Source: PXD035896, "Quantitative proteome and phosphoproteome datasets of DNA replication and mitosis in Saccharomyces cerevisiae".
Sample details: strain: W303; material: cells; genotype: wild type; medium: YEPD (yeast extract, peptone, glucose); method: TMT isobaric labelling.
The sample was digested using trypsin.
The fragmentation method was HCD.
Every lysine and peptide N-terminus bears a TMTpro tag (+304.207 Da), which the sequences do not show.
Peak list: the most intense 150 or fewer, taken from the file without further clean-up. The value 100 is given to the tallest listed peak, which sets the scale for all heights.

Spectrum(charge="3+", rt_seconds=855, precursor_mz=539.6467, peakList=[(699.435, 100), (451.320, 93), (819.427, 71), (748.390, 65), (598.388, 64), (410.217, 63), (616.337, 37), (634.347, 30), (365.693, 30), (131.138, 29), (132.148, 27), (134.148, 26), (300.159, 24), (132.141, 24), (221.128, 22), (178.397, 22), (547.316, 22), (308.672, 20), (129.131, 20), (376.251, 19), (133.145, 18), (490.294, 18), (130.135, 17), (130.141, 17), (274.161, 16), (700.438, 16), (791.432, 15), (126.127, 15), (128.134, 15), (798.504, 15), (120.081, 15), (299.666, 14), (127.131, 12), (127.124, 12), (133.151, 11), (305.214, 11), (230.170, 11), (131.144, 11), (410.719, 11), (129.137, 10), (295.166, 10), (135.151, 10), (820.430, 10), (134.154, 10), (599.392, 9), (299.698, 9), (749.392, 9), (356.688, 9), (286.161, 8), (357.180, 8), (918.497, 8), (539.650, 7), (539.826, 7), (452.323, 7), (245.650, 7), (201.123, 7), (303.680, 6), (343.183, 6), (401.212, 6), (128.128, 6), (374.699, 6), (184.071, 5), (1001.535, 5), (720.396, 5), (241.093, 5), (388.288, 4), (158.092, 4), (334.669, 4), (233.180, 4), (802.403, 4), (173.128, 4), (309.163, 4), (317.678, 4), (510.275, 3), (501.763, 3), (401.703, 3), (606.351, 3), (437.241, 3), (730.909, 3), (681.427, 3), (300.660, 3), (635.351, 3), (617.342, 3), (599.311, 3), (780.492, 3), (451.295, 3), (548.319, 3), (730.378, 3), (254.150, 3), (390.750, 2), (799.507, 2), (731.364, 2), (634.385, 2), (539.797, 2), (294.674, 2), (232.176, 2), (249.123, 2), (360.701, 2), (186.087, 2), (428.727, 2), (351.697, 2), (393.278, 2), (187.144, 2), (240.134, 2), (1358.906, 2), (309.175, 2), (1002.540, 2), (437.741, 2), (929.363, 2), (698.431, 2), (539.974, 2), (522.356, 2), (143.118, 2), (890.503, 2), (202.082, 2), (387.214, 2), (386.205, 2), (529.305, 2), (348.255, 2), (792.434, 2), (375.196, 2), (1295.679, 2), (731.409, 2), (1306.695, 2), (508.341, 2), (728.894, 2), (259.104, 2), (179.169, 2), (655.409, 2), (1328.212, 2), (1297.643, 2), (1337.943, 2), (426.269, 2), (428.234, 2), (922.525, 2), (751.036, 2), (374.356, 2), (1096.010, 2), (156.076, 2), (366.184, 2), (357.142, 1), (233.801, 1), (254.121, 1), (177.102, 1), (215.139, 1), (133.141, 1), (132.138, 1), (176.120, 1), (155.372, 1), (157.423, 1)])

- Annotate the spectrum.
  451.320 -> y1, 598.388 -> y2, 299.698 -> y2 2+, 699.435 -> y3, 798.504 -> y4, 376.251 -> b1, 490.294 -> b2, 547.316 -> b3, 634.347 -> b4, 748.390 -> b5, 819.427 -> b6, 918.497 -> b7, 681.427 -> y3-H2O, 780.492 -> y4-H2O, 390.750 -> y4-H2O 2+, 426.269 -> y5-H2O 2+, 529.305 -> b3-H2O, 616.337 -> b4-H2O, 730.378 -> b5-H2O, 731.364 -> b5-NH3, 802.403 -> b6-NH3, 1001.535 -> b8-H2O, 348.255 -> a1, 606.351 -> a4, 720.396 -> a5, 791.432 -> a6, 890.503 -> a7, 539.650 -> precursor 3+, 158.092 -> internal NA-CO, 173.128 -> internal VT-CO, 184.071 -> internal SN-H2O, 186.087 -> internal NA, 201.123 -> internal VT, 202.082 -> internal SN, 221.128 -> internal TF-CO, 241.093 -> internal NGS-H2O, 249.123 -> internal TF, 259.104 -> internal NGS, 386.205 -> internal NAVT, 120.081 -> immonium F, 305.214 -> intact tag, 126.127 -> tag reporter, 127.124 -> tag reporter, 127.131 -> tag reporter, 128.128 -> tag reporter, 128.134 -> tag reporter, 129.131 -> tag reporter, 129.137 -> tag reporter, 130.135 -> tag reporter, 130.141 -> tag reporter, 131.138 -> tag reporter, 131.144 -> tag reporter, 132.138 -> tag reporter, 132.141 -> tag reporter, 132.148 -> tag reporter, 133.141 -> tag reporter, 133.145 -> tag reporter, 133.151 -> tag reporter, 134.148 -> tag reporter, 134.154 -> tag reporter, 135.151 -> tag reporter, 452.323 -> y1 13C, 548.319 -> b3 13C, 599.392 -> y2 13C, 617.342 -> b4-H2O 13C, 635.351 -> b4 13C, 700.438 -> y3 13C, 749.392 -> b5 13C, 792.434 -> a6 13C, 799.507 -> y4 13C, 820.430 -> b6 13C, 1002.540 -> b8-H2O 13C

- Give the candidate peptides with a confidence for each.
  ANGSNAVTFK
Est. probability: 99%

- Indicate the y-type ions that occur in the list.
  y1, y2, y3 and y4.